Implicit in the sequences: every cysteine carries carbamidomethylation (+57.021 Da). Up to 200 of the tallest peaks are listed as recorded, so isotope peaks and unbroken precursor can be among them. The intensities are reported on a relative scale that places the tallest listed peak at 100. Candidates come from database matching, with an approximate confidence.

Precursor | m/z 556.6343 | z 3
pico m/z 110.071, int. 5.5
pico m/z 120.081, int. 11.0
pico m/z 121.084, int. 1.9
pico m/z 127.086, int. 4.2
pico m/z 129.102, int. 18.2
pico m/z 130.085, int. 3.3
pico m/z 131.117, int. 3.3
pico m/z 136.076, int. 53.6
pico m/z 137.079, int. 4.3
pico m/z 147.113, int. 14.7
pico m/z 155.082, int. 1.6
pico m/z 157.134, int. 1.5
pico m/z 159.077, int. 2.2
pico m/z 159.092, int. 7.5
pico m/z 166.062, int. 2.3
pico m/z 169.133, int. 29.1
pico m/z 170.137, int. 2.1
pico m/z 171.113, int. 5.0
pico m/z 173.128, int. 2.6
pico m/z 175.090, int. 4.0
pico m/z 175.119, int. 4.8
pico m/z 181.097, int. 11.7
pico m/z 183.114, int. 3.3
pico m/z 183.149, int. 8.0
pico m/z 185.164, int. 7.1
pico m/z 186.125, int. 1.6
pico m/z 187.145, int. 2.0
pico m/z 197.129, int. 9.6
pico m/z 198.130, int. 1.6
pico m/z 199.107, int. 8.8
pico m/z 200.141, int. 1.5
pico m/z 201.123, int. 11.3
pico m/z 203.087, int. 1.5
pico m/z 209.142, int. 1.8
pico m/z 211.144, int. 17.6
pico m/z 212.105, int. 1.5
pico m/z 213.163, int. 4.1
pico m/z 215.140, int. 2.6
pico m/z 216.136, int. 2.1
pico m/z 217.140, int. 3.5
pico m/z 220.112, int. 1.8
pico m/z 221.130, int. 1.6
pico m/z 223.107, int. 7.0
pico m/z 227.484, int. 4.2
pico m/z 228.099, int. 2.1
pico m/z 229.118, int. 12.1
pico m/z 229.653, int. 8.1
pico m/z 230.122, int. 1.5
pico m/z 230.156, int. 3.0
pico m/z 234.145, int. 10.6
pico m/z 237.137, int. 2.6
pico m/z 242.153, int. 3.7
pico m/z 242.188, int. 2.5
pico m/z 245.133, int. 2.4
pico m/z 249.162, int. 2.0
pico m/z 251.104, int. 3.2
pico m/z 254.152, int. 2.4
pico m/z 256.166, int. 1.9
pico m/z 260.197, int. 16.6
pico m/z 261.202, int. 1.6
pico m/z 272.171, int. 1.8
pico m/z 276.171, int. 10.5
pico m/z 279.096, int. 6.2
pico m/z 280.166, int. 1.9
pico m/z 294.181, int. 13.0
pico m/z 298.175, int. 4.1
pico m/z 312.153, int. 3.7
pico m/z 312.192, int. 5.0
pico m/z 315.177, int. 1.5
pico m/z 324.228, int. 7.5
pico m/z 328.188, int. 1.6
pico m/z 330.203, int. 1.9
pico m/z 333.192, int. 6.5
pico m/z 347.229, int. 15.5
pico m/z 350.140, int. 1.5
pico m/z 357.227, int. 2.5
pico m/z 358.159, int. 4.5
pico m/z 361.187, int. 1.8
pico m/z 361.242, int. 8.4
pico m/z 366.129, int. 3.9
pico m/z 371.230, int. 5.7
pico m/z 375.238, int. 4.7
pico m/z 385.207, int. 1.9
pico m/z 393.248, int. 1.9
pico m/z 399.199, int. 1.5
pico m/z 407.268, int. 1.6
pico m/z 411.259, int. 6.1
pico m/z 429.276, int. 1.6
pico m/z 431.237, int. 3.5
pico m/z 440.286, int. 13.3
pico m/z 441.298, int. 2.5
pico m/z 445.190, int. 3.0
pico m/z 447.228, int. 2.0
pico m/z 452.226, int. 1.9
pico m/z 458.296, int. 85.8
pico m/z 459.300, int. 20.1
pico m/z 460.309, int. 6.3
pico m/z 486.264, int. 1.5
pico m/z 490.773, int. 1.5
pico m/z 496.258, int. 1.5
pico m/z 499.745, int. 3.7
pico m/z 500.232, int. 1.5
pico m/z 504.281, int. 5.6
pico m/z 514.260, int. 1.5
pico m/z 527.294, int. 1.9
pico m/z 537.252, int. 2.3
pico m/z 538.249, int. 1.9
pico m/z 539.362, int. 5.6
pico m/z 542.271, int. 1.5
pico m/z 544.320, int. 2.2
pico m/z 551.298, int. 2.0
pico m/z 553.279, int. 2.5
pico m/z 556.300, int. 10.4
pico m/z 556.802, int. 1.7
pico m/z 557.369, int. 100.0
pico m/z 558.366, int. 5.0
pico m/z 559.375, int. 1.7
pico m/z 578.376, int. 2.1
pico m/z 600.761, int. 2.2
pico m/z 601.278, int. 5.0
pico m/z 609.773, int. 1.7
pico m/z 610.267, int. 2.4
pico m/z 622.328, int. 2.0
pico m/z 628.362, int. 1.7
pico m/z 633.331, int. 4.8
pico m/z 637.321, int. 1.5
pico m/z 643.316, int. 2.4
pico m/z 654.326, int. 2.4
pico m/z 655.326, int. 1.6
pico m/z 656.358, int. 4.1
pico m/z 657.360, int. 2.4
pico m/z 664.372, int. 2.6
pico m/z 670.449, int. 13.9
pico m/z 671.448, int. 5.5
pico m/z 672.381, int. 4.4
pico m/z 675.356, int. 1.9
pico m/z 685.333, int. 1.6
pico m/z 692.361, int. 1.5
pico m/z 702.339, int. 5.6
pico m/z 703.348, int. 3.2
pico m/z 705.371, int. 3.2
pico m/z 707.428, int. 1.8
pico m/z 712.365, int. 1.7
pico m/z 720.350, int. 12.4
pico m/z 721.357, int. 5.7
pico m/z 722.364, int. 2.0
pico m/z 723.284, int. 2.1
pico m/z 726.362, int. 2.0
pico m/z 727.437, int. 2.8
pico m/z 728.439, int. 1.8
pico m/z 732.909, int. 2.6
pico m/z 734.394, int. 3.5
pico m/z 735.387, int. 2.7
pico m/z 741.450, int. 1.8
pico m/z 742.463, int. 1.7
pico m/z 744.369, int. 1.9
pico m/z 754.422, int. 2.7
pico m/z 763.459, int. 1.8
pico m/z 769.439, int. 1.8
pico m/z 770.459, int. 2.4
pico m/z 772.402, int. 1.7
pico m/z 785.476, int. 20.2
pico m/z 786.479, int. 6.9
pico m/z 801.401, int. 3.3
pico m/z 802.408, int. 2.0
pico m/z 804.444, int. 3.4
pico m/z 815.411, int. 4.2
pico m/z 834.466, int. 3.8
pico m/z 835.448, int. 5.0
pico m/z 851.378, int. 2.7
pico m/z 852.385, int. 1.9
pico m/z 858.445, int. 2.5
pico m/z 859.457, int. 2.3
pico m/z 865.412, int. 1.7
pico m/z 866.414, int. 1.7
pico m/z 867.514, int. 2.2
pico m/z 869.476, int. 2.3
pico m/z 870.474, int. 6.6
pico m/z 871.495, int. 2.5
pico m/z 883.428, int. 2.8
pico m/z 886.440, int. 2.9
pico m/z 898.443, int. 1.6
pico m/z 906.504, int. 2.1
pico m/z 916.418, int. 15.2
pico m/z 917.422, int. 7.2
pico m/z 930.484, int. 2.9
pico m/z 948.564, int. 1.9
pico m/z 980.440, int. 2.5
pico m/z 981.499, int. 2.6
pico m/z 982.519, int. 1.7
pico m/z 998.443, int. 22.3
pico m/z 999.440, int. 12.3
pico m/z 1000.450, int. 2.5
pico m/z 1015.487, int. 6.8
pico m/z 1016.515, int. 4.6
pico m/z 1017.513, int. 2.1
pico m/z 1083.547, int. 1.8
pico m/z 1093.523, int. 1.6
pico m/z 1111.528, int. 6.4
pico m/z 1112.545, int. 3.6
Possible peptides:
* FKVEESYDLVPTLK	very high
Modifications: none
Formula: C78H122N16O24
Backbone bonds with an ion: 12 of 13
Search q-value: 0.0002
Protein: Serpin domain-containing protein (LOC107131803, A0A3Q1LMW6)
Species: Bos taurus
Residues the ladder does not order: F1-K2
Fragment ions:
* 458.296 = y4
* 136.076 = immonium Y
* 998.443 = b8
* 785.476 = y7
* 459.300 = y4 M+1
* 129.102 = y1-H2O
* 260.197 = y2
* 147.113 = y1
* 670.449 = y6
* 440.286 = y4-H2O
* 294.181 = internal PTL-H2O
* 720.350 = b6
* 999.440 = b8 M+1
* 229.118 = internal VE
* 181.097 = internal PT-H2O
* 201.123 = internal VE-CO
* 120.081 = immonium F
* 276.171 = b2
* 199.107 = internal PT
* 361.242 = y3
* 229.653 = y4^2
* 223.107 = internal SY-CO
* 786.479 = y7 M+1
* 1111.528 = b9
* 279.096 = internal YD
* 411.259 = internal LVPT
* 721.357 = b6 M+1
* 539.362 = y5-H2O
* 702.339 = b6-H2O
* 504.281 = b4
* 671.448 = y6 M+1
* 171.113 = internal PT-CO
* 312.192 = internal PTL
* 633.331 = b5
* 375.238 = b3
* 358.159 = internal VEE
* 137.079 = immonium Y M+1
* 298.175 = internal VPT
* 366.129 = internal SYD
* 130.085 = y1-NH3
* 251.104 = internal SY
* 703.348 = b6-H2O M+1
* 445.190 = internal VEES
* 230.156 = y4^2 M+1
* 883.428 = b7
* 215.140 = internal TL
* 1000.450 = b8 M+2
* 357.227 = b3-H2O
* 980.440 = b8-H2O
* 654.326 = b11^2
* 187.145 = internal TL-CO
* 722.364 = b6 M+2
* 121.084 = immonium F M+1
* 280.166 = internal VPT-H2O
* 865.412 = b7-H2O
* 866.414 = b7-H2O M+1
* 261.202 = y2 M+1
* 328.188 = internal DLV
* 1093.523 = b9-H2O
* 692.361 = a6
* 486.264 = b4-H2O
* 230.122 = internal VE M+1
Another precursor seems to contribute: PVDFTGYWK, 2+, precursor 556.77. Ions: b2 197.129, b3 312.153, y2 333.192, y3 496.258, y4 553.279, y7 916.418, y8 1015.487

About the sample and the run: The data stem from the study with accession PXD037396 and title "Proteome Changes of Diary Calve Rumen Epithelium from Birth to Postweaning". Species of origin: Bos taurus. The sample: strain: Holstein; material: rumen epithelium. The proteins underwent trypsin digestion. Acquisition details: instrument Q Exactive HF, fragmentation HCD.